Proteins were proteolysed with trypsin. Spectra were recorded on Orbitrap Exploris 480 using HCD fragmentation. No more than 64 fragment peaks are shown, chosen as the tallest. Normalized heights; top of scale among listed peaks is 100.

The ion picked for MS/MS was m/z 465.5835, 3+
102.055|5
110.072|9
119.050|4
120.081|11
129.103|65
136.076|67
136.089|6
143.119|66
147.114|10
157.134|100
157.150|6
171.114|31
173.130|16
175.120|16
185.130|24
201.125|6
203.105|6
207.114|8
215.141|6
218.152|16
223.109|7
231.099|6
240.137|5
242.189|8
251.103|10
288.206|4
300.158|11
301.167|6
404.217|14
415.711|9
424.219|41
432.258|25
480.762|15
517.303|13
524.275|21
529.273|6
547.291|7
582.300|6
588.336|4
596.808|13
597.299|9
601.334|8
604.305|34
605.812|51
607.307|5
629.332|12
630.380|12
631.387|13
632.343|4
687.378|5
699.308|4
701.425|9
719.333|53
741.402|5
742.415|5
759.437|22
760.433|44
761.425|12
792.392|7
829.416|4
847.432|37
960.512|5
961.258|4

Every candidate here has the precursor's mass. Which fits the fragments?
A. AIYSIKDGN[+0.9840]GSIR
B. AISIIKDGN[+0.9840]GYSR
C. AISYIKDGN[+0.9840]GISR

Answer: A (AIYSIKDGN[+0.9840]GSIR). Matched b and y ions per candidate: 13 for A, 3 for B and 11 for C.

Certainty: 0.98
Fragment assignments:
136.076 → imm(Y)
157.134 → a2
173.130 → int SI-CO
175.120 → y1
185.130 → b2
201.125 → int SI
223.109 → int YS-CO
242.189 → int IK
251.103 → int YS
288.206 → y2
415.711 → y8-NH3^2
424.219 → y8^2
432.258 → y4
480.762 → y9^2
524.275 → y10^2
529.273 → y5-H2O
547.291 → y5
596.808 → y11-H2O^2
597.299 → y11-NH3^2
604.305 → y6
605.812 → y11^2
719.333 → y7
829.416 → y8-H2O
847.432 → y8
960.512 → y9